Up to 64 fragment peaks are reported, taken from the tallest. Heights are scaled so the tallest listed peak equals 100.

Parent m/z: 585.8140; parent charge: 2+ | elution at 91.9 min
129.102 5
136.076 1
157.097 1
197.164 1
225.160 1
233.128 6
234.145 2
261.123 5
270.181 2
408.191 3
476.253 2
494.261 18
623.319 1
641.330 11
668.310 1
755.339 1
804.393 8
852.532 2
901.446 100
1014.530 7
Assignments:
y2 234.145
y4 494.261
y5 641.330
y6 804.393
y7 901.446
y8 1014.530
b2 157.097
b3 270.181
y4-H2O 476.253
y5-H2O 623.319
a2 129.102
PY-CO internal 233.128
PY internal 261.123
PYF internal 408.191
PYFPY internal 668.310
PYFPYS internal 755.339
imm(Y) 136.076
Shortlist:
1) GVIPYFPYSK	near certain
Modifications: none
Error: +1.2 ppm
Matched intensity: 97%
Bond coverage: 6 of 9
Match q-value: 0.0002
Precursor neutral mass: 1169.613 Da
Residues the ladder does not order: G1-V2, P7-Y8, S9-K10

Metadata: Sample source (organism): Homo sapiens. Sample conditions: material: primary tumor tissue (colon); clinical group: colorectal adenocarcinoma; extract: HLA class I peptides (W6/32 immunoprecipitation). Proteolytic digestion was not part of the sample preparation. MS instrument: Orbitrap Ascend.